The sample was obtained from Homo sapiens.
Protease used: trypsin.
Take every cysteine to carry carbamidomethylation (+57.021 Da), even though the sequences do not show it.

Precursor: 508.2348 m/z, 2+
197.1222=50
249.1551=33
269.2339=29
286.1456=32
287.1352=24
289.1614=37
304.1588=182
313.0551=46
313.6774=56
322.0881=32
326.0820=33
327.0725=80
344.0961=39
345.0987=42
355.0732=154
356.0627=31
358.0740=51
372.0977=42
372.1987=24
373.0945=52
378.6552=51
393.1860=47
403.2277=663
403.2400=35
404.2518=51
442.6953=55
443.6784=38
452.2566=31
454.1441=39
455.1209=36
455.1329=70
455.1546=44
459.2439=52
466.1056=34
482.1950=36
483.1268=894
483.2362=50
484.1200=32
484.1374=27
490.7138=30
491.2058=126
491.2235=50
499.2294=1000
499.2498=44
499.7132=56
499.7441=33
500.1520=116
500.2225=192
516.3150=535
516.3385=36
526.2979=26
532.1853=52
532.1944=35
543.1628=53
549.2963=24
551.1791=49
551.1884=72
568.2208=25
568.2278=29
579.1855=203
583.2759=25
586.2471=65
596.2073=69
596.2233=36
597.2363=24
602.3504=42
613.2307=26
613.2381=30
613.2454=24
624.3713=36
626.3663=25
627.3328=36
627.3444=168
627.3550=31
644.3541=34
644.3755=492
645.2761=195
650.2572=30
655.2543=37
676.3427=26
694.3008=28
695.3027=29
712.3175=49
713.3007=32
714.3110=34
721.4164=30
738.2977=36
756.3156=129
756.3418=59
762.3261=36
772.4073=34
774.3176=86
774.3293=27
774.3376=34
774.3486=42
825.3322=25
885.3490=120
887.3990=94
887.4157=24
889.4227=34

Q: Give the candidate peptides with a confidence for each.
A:
* QY[Phospho]QIVER, 99%

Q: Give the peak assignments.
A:
- y2-H2O, 286.1456
- y2-NH3, 287.1352
- y2, 304.1588
- a2, 344.0961
- b2-NH3, 355.0732
- b2, 372.0977
- y3, 403.2277
- precursor-H3PO4²⁺, 459.2439
- b3-NH3, 483.1268
- precursor-H2O²⁺, 499.2294
- precursor-NH3²⁺, 499.7132
- b3, 500.1520
- y4, 516.3150
- b4-NH3, 596.2073
- b4, 613.2381
- y5-H2O, 626.3663
- y5-NH3, 627.3444
- y5, 644.3755
- b5-H2O, 694.3008
- b5, 712.3175
- y6, 887.3990

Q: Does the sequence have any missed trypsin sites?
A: No missed sites.

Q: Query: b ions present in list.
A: b2, b3, b4 and b5.

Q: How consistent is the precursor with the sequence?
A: Calc. m/z 508.2341, error +1.5 ppm.

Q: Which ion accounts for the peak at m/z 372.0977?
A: The peak at m/z 372.0977 belongs to b2, i.e. the first 2 residues (QY), charge 1+.